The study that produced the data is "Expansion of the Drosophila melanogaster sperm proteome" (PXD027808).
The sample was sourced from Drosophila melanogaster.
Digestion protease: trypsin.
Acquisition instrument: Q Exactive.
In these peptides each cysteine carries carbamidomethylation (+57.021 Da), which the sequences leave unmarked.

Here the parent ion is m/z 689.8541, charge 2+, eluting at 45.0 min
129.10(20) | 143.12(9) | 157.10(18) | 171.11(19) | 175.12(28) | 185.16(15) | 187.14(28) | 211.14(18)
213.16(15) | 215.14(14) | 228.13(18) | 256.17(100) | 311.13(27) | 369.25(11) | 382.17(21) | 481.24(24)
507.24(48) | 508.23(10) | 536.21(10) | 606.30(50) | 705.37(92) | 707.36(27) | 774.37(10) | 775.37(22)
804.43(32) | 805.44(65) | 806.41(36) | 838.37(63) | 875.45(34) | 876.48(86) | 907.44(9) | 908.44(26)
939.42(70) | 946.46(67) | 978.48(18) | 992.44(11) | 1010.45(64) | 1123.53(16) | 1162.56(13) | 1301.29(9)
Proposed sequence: GVVIATGDSTVM[Oxidation]GR
Confidence: 90%
Modified residues: oxidation on M12
Elemental formula: C56H99N17O21S
Calculated monoisotopic mass: 1377.6922 Da
Mass error: +1.0 ppm
Backbone bonds with an ion: 6 of 13
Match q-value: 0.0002
Protein match: Sodium/potassium-transporting ATPase subunit alpha (JYalpha, Q9U458)
Assignments: 175.12 = y_1+; 838.37 = y_8+; 939.42 = y_9+; 1010.45 = y_10+; 1123.53 = y_11+; 157.10 = b_2+; 256.17 = b_3+; 369.25 = b_4+; 382.17 = y_7-H2O++; 774.37 = y_8-CH4SO+; 946.46 = y_10-CH4SO+; 992.44 = y_10-H2O+; 129.10 = a_2+